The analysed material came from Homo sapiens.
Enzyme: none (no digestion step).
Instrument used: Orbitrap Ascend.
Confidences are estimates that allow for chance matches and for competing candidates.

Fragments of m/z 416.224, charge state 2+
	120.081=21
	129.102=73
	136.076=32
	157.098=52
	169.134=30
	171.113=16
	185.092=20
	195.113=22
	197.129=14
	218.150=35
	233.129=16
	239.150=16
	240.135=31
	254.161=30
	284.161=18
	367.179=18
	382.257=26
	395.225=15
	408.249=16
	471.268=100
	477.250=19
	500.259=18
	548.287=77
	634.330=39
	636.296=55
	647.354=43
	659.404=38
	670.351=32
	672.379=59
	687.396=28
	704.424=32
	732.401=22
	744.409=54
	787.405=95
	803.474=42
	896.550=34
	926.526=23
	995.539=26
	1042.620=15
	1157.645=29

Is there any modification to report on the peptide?
None.

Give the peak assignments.
y5 548.287
y7 744.409
a2 157.098
y6 647.354
y2 218.150
b2 185.092
y4 477.250
b3 284.161

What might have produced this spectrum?
SPVAMQKA, probability 0.99

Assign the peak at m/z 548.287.
The signal at m/z 548.287 is annotated y5: the last 5 residues (AMQKA), charge 1+.

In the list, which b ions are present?
b2 and b3.